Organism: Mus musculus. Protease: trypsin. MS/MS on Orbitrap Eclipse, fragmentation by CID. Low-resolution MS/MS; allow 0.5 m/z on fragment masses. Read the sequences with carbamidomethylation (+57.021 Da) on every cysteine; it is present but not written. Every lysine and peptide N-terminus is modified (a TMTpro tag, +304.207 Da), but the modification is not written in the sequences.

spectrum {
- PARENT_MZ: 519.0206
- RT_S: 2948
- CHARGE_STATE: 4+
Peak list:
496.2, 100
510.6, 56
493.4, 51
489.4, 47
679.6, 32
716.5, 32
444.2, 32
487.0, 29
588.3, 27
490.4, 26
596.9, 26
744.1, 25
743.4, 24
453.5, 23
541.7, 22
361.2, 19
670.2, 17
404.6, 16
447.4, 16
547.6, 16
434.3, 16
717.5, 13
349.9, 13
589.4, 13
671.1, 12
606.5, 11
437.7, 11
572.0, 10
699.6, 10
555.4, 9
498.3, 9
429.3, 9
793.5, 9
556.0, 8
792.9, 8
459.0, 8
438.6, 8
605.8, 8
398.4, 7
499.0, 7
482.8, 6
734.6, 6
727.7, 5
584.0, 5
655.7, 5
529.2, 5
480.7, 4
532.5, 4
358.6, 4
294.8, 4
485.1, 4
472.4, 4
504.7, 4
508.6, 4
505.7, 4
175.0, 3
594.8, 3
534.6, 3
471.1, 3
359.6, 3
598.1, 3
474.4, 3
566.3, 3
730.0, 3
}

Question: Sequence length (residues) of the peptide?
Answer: Number of residues: 15.

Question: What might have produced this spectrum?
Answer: EWGSHAHTFQVQSVR
Conf.: 99%

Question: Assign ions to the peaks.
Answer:
  496.2 b10+++
  489.4 y4
  679.6 b9++
  716.5 y6
  487.0 b6++
  588.3 y5
  596.9 b8-H2O++
  743.4 b10++
  361.2 y3
  404.6 b8+++
  547.6 y14+++
  434.3 b1
  717.5 y6 13C
  589.4 y5 13C
  572.0 b12+++
  555.4 b7++
  792.9 b11++
  605.8 b8++
  482.8 y8++
  294.8 y5++